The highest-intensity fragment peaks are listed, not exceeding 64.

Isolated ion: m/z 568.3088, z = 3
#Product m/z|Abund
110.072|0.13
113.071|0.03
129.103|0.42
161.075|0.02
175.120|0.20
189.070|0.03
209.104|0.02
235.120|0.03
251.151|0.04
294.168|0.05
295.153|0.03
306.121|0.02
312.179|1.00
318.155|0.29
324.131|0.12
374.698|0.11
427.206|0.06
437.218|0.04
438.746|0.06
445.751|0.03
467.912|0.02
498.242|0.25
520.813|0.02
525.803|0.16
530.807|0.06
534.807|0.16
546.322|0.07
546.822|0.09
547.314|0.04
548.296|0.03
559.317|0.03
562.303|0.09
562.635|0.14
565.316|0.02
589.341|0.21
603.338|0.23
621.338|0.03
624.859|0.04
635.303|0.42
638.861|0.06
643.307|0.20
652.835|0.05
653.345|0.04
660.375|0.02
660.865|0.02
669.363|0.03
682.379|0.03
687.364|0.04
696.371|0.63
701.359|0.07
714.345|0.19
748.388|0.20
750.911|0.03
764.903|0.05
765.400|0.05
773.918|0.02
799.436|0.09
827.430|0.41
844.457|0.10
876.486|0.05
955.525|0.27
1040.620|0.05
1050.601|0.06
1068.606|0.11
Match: (ac)-SLREDALKLHADHR
Confidence: 99%
Alternatives: none in contention
Modified residues: acetylation on the N-terminus | Formula: C72H119N25O23 | Monoisotopic mass: 1701.8911 Da | Share of listed intensity explained: 79% | Bond coverage: 9 of 13 | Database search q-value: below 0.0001 | Residues the ladder does not order: S1-D5
Assigned peaks: {"y1": 175.120, "y2": 312.179, "y3": 427.206, "y4": 498.242, "y5": 635.303, "y5(2+)": 318.155, "y6": 748.388, "y6(2+)": 374.698, "y7": 876.486, "y7(2+)": 438.746, "y9(2+)": 530.807, "b5": 643.307, "b6": 714.345, "b7": 827.430, "b8": 955.525, "b9": 1068.606, "b9(2+)": 534.807, "b10(2+)": 603.338, "b11(2+)": 638.861, "b12(2+)": 696.371, "b13(2+)": 764.903, "y2-H2O": 294.168, "y2-NH3": 295.153, "b9-H2O": 1050.601, "b9-H2O(2+)": 525.803, "b12-H2O(2+)": 687.364, "a7": 799.436, "a9": 1040.620, "parent-H2O(3+)": 562.303, "parent-NH3(3+)": 562.635, "internal HA": 209.104, "internal LH": 251.151, "internal HAD": 324.131, "internal LHAD": 437.218, "immonium H": 110.072, "b13(2+)+i": 765.400}

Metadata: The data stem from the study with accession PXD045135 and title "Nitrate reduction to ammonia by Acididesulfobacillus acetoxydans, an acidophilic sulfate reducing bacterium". Taxon: Acididesulfobacillus acetoxydans. Sample details: strain: DSM 29876; material: cells; medium: anoxic basal medium with glycerol and yeast extract; time: mid-exponential phase; treatment: sulfate as electron acceptor (20 mM sulfate). Protease used: trypsin. Fragmentation was carried out by HCD, with Orbitrap Exploris 480 as the instrument.